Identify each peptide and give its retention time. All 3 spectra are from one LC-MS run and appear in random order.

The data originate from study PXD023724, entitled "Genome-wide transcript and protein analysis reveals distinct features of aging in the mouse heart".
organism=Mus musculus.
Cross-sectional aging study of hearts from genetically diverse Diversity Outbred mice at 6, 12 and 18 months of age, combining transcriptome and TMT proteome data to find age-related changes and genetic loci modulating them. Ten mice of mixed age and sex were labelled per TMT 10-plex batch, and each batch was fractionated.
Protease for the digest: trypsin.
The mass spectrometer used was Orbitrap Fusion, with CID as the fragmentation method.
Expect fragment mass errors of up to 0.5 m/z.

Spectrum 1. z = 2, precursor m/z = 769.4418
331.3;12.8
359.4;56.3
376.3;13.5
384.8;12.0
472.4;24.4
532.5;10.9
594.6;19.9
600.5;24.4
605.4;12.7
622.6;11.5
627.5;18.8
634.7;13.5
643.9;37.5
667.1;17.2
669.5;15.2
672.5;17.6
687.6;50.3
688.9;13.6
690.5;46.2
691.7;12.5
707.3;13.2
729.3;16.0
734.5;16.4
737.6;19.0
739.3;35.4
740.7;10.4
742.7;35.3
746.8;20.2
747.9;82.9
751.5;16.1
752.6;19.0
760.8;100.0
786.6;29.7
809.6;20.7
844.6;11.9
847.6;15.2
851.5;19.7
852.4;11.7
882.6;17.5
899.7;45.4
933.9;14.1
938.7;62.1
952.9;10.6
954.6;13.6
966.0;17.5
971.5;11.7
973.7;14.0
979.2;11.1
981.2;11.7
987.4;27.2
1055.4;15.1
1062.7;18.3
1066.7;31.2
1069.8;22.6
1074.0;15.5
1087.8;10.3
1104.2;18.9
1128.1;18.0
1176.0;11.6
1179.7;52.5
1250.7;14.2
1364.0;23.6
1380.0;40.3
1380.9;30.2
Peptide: (+229.16)-ELQSVLSTYLR (99%)
Peaks accounted for:
331.3;12.8 a1
359.4;56.3 b1
376.3;13.5 unassigned
384.8;12.0 unassigned
472.4;24.4 b2
532.5;10.9 unassigned
594.6;19.9 unassigned
600.5;24.4 b3
605.4;12.7 unassigned
622.6;11.5 unassigned
627.5;18.8 unassigned
634.7;13.5 unassigned
643.9;37.5 unassigned
667.1;17.2 unassigned
669.5;15.2 b4-H2O
672.5;17.6 unassigned
687.6;50.3 b4
688.9;13.6 unassigned
690.5;46.2 unassigned
691.7;12.5 unassigned
707.3;13.2 unassigned
729.3;16.0 unassigned
734.5;16.4 unassigned
737.6;19.0 unassigned
739.3;35.4 unassigned
740.7;10.4 unassigned
742.7;35.3 unassigned
746.8;20.2 unassigned
747.9;82.9 unassigned
751.5;16.1 unassigned
752.6;19.0 y6
760.8;100.0 p-H2O^2
786.6;29.7 b5
809.6;20.7 unassigned
844.6;11.9 unassigned
847.6;15.2 unassigned
851.5;19.7 y7
852.4;11.7 y7 13C
882.6;17.5 b6-NH3
899.7;45.4 b6
933.9;14.1 unassigned
938.7;62.1 y8
952.9;10.6 unassigned
954.6;13.6 unassigned
966.0;17.5 unassigned
971.5;11.7 unassigned
973.7;14.0 unassigned
979.2;11.1 unassigned
981.2;11.7 unassigned
987.4;27.2 unassigned
1055.4;15.1 unassigned
1062.7;18.3 unassigned
1066.7;31.2 y9
1069.8;22.6 b8-H2O
1074.0;15.5 unassigned
1087.8;10.3 b8
1104.2;18.9 unassigned
1128.1;18.0 unassigned
1176.0;11.6 unassigned
1179.7;52.5 y10
1250.7;14.2 b9
1364.0;23.6 b10
1380.0;40.3 unassigned
1380.9;30.2 unassigned
RT: 140.7 min

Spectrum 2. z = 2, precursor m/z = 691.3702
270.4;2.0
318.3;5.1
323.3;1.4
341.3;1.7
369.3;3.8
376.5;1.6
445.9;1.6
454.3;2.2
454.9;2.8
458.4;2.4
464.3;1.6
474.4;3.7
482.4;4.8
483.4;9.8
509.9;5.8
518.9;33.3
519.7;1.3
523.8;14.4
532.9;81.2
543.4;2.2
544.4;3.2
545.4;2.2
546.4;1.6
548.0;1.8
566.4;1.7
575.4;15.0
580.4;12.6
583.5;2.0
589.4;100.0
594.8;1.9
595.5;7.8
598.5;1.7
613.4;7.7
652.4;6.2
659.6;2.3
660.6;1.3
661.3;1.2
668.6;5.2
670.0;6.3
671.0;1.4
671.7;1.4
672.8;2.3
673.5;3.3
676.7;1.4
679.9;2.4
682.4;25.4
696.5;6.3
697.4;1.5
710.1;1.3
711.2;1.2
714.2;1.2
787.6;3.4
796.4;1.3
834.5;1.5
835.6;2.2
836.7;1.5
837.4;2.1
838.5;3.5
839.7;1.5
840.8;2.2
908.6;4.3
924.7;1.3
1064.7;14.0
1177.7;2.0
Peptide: (+229.16)-VEHTPDGVLW (99%)
Peaks accounted for:
270.4;2.0 unassigned
318.3;5.1 y2
323.3;1.4 unassigned
341.3;1.7 unassigned
369.3;3.8 unassigned
376.5;1.6 unassigned
445.9;1.6 unassigned
454.3;2.2 unassigned
454.9;2.8 b6^2
458.4;2.4 b2
464.3;1.6 unassigned
474.4;3.7 y4
482.4;4.8 unassigned
483.4;9.8 b7^2
509.9;5.8 unassigned
518.9;33.3 unassigned
519.7;1.3 unassigned
523.8;14.4 b8-H2O^2
532.9;81.2 b8^2
543.4;2.2 unassigned
544.4;3.2 unassigned
545.4;2.2 unassigned
546.4;1.6 unassigned
548.0;1.8 unassigned
566.4;1.7 unassigned
575.4;15.0 unassigned
580.4;12.6 b9-H2O^2
583.5;2.0 unassigned
589.4;100.0 y5
594.8;1.9 unassigned
595.5;7.8 b3
598.5;1.7 unassigned
613.4;7.7 unassigned
652.4;6.2 unassigned
659.6;2.3 unassigned
660.6;1.3 unassigned
661.3;1.2 unassigned
668.6;5.2 unassigned
670.0;6.3 unassigned
671.0;1.4 unassigned
671.7;1.4 unassigned
672.8;2.3 unassigned
673.5;3.3 unassigned
676.7;1.4 unassigned
679.9;2.4 unassigned
682.4;25.4 p-H2O^2
696.5;6.3 b4
697.4;1.5 b4 13C
710.1;1.3 unassigned
711.2;1.2 unassigned
714.2;1.2 unassigned
787.6;3.4 y7
796.4;1.3 unassigned
834.5;1.5 unassigned
835.6;2.2 unassigned
836.7;1.5 unassigned
837.4;2.1 unassigned
838.5;3.5 unassigned
839.7;1.5 unassigned
840.8;2.2 unassigned
908.6;4.3 b6
924.7;1.3 unassigned
1064.7;14.0 b8
1177.7;2.0 unassigned
RT: 86.7 min

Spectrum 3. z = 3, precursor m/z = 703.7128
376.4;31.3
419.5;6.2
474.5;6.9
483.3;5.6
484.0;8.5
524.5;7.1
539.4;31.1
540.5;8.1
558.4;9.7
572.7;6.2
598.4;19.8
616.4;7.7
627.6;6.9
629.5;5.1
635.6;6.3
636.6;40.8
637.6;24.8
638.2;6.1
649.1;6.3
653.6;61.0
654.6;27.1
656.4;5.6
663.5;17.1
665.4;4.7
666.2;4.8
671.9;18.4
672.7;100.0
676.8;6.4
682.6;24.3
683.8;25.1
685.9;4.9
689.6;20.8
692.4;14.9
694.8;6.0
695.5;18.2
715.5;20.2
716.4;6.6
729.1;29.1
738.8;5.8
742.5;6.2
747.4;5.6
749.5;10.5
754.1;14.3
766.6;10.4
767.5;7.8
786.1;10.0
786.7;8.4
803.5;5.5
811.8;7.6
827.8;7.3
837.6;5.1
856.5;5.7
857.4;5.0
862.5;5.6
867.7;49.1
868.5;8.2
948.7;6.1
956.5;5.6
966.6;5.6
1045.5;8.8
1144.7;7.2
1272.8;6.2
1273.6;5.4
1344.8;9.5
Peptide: LSWTQVSNEVQALNYK(+229.16) (99%)
Peaks accounted for:
376.4;31.3 y1
419.5;6.2 y5^2
474.5;6.9 unassigned
483.3;5.6 unassigned
484.0;8.5 unassigned
524.5;7.1 unassigned
539.4;31.1 y2
540.5;8.1 y2 13C
558.4;9.7 unassigned
572.7;6.2 unassigned
598.4;19.8 b5-H2O
616.4;7.7 b5
627.6;6.9 unassigned
629.5;5.1 unassigned
635.6;6.3 unassigned
636.6;40.8 b11^2
637.6;24.8 unassigned
638.2;6.1 unassigned
649.1;6.3 unassigned
653.6;61.0 y3
654.6;27.1 unassigned
656.4;5.6 unassigned
663.5;17.1 b12-H2O^2
665.4;4.7 unassigned
666.2;4.8 unassigned
671.9;18.4 unassigned
672.7;100.0 b12^2
676.8;6.4 unassigned
682.6;24.3 unassigned
683.8;25.1 unassigned
685.9;4.9 unassigned
689.6;20.8 unassigned
692.4;14.9 unassigned
694.8;6.0 unassigned
695.5;18.2 unassigned
715.5;20.2 b6
716.4;6.6 b6 13C
729.1;29.1 b13^2
738.8;5.8 unassigned
742.5;6.2 unassigned
747.4;5.6 unassigned
749.5;10.5 y4-NH3
754.1;14.3 unassigned
766.6;10.4 y4
767.5;7.8 unassigned
786.1;10.0 b14^2
786.7;8.4 unassigned
803.5;5.5 unassigned
811.8;7.6 unassigned
827.8;7.3 unassigned
837.6;5.1 y5
856.5;5.7 unassigned
857.4;5.0 unassigned
862.5;5.6 unassigned
867.7;49.1 b15^2
868.5;8.2 unassigned
948.7;6.1 y6-NH3
956.5;5.6 unassigned
966.6;5.6 unassigned
1045.5;8.8 b9
1144.7;7.2 b10
1272.8;6.2 b11
1273.6;5.4 b11 13C
1344.8;9.5 unassigned
RT: 131.1 min